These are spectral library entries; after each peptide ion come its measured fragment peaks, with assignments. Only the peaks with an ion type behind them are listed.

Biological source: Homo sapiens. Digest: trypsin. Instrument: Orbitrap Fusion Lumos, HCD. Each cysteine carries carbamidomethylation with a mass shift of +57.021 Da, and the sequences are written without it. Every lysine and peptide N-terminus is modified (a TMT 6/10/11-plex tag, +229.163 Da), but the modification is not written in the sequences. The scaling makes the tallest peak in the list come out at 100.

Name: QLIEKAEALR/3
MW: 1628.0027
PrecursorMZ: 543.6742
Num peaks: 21
158.092 11 y1-NH3
175.119 73 y1
230.170 100 whole tag
271.175 9 y2-NH3
330.232 10 a1
358.229 29 b1
359.239 32 y3
458.790 17 y6(2+)
471.314 24 b2
523.312 11 y7(2+)
535.853 22 b5(2+)
537.673 10 p-H2O(3+)
571.370 26 b6(2+)
579.858 11 y8(2+)
584.402 9 b3
635.892 92 b7(2+)
671.410 78 b8(2+)
713.445 16 b4
727.948 50 b9(2+)
1045.609 11 y7
1271.777 7 y9
Match probability: 99%

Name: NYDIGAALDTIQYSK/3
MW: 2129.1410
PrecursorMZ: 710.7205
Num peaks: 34
136.075 17 imm(Y)
157.133 8 int(AL-CO)
185.128 6 int(AL)
217.081 8 int(DT)
229.117 8 int(DI)
230.169 32 whole tag
300.156 9 int(ALD)
312.155 16 int(LDT-H2O)
330.167 9 int(LDT)
344.214 7 b1
368.711 16 y4-H2O(2+)
376.276 45 y1
463.308 96 y2
507.278 9 b2
622.304 60 b3
626.372 87 y3
735.388 29 b4
737.406 34 y4-NH3
754.430 71 y4
792.410 74 b5
835.452 13 a6
863.447 78 b6
867.516 11 y5
906.485 6 a7
934.484 100 b7
968.566 8 y6
1047.566 16 b8
1083.593 6 y7
1084.594 6 y7 M+1
1162.591 22 b9
1245.634 18 b10-H2O
1246.636 20 b10-H2O M+1
1263.641 6 b10
1264.652 7 b10 M+1
Match probability: 99%

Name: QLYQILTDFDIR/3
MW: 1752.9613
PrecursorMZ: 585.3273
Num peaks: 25
120.080 28 imm(F)
136.075 51 imm(Y)
175.118 26 y1
201.123 7 int(DI-CO)
217.082 5 int(TD)
229.118 6 int(DI)
230.170 43 whole tag
288.203 84 y2
292.128 6 int(YQ)
358.228 25 b1
443.321 6 a2
471.313 81 b2
550.299 26 y4
552.295 5 y9-NH3(2+)
606.382 7 a3
634.376 56 b3
665.327 16 y5
734.437 10 a4
762.433 100 b4
766.373 64 y6
847.527 5 a5
861.453 7 y7-H2O
875.518 32 b5
879.458 44 y7
992.539 18 y8
Match probability: 99%

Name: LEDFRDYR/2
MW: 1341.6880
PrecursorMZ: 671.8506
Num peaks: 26
136.075 9 imm(Y)
157.108 3 y1-H2O
175.118 18 y1
230.170 23 whole tag
315.259 5 a1
321.156 7 y2-NH3
338.182 100 y2
343.253 8 b1
378.693 4 y5(2+)
419.205 6 int(DFR)
444.300 4 a2
445.752 3 b5(2+)
453.209 8 y3
472.297 11 b2
503.263 9 b6(2+)
584.792 8 b7(2+)
587.324 47 b3
662.846 24 p-H2O(2+)
663.337 42 p-NH3(2+)
739.353 7 y5-NH3
756.379 13 y5
871.407 4 y6
890.490 6 b5
987.514 4 b6-H2O
988.492 15 b6-NH3
1005.519 43 b6
Match probability: 99%

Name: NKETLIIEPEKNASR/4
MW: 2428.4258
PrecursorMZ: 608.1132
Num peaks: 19
175.119 46 y1
230.170 57 whole tag
402.749 11 y5(2+)
415.760 25 b3(2+)
466.284 35 b4(2+)
515.796 100 y7(2+)
522.827 66 b5(2+)
579.368 74 b6(2+)
603.611 30 p-H2O(4+)
603.856 44 p-NH3(4+)
604.105 21 p-NH3(4+) M+1
635.910 29 b7(2+)
636.857 17 y9(2+)
693.400 11 y10(2+)
700.430 53 b8(2+)
749.944 13 y11(2+)
800.464 11 y12(2+)
1013.557 11 y7-NH3
1030.579 18 y7
Match probability: 99%

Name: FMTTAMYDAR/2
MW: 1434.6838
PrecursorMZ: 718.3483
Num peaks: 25
120.080 10 imm(F)
136.075 9 imm(Y)
158.092 6 y1-NH3
159.076 2 int(DA-CO)
175.119 20 y1
187.071 4 int(DA)
229.129 9 y2-NH3
230.170 47 whole tag
246.156 100 y2
349.243 9 a1
377.239 17 b1
507.215 3 y4-NH3
508.280 15 b2
591.317 2 b3-H2O
609.330 9 b3
692.365 6 b4-H2O
710.375 13 b4
753.416 5 a5
763.399 4 b5-H2O
781.411 27 b5
827.379 4 y7
912.451 16 b6
928.417 9 y8
1059.461 11 y9
1190.539 27 b8
Match probability: 99%